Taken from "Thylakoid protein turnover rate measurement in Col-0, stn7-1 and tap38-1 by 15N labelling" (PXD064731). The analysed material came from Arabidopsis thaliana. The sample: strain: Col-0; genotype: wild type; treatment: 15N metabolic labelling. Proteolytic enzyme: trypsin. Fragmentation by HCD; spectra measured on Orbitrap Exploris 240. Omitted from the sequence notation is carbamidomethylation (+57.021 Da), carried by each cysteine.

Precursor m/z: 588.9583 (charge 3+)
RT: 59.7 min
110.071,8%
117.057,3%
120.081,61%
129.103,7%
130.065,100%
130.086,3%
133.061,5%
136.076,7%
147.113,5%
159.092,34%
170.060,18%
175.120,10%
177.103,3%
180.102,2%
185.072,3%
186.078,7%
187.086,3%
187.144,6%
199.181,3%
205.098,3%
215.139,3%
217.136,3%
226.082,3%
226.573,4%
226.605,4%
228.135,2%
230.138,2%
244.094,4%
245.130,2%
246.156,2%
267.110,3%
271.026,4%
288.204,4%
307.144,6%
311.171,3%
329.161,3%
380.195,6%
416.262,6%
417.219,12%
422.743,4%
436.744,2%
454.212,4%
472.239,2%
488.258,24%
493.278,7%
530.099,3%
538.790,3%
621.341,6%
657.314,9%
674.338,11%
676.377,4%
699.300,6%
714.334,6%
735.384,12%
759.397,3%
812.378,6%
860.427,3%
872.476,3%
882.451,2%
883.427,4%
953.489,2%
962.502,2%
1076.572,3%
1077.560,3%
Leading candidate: HELLQNFAINMFCK
Confidence in the match: firm, 99%
PTMs: only the fixed ones
Formula: C79H121N21O21S2
Precursor error: +2.5 ppm
Intensity explained: 30%
Order not fixed by the main ion series: H1-E2, N10-M11
Peaks accounted for:
110.071  immonium H
120.081  immonium F
129.103  y(1)-H2O
130.086  y(1)-NH3
147.113  y(1)
267.110  b(2)
307.144  y(2)
311.171  b(5)^2+
380.195  b(3)
454.212  y(3)
493.278  b(4)
621.341  b(5)
699.300  y(5)
735.384  b(6)
812.378  y(6)
882.451  b(7)
883.427  y(7)
953.489  b(8)